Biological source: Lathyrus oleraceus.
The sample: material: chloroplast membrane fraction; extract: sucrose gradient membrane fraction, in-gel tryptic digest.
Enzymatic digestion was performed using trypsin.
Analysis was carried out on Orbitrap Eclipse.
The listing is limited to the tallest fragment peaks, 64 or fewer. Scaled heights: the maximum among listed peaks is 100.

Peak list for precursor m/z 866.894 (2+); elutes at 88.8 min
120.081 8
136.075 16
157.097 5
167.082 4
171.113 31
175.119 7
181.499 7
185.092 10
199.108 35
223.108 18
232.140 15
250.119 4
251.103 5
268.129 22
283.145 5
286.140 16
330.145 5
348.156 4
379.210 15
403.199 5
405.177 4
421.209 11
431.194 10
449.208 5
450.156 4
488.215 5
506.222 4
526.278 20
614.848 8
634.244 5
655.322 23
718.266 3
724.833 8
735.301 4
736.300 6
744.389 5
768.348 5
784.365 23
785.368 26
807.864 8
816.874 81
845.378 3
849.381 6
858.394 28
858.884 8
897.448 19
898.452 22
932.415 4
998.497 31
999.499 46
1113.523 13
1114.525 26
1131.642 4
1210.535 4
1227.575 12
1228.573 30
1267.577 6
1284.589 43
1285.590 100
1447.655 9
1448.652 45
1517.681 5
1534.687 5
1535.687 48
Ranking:
1. TPSYGNDTLEEFFGR (confidence 99%)
Molecular formula: C77H109N19O27
Theoretical neutral mass: 1731.7740 Da
Share of listed intensity explained: 49%
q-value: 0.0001
Source protein: Divinyl chlorophyllide a 8-vinyl-reductase, chloroplastic (KIW84_015046, A0A9D5H074)
Position in protein: 435-449
Organism: Pisum sativum
Precursor neutral mass: 1731.773 Da
Order not shown by the fragments: T1-P2
Peak labels: y1+ at 175.12, y2+ at 232.14, y3+ at 379.21, y4+ at 526.28, y5+ at 655.32, y6+ at 784.37, y7+ at 897.45, y8+ at 998.50, y9+ at 1113.52, y10+ at 1227.58, y11+ at 1284.59, y12+ at 1447.66, y13+ at 1534.69, b2+ at 199.11, b3+ at 286.14, b4+ at 449.21, b5+ at 506.22, b7+ at 735.30, y10-NH3+ at 1210.54, y14-NH3++ at 807.86, b3-H2O+ at 268.13, b4-H2O+ at 431.19, b5-H2O+ at 488.22, b7-NH3+ at 718.27, a2+ at 171.11, a4+ at 421.21, internal-PS-CO at 157.10, internal-PS-H2O at 167.08, internal-PS at 185.09, internal-SY-CO at 223.11, internal-SY at 251.10, internal-PSY-H2O at 330.15, internal-PSY at 348.16, internal-PSYG at 405.18, internal-PSYGND at 634.24, immonium F at 120.08, immonium Y at 136.08, y7+ isotope at 898.45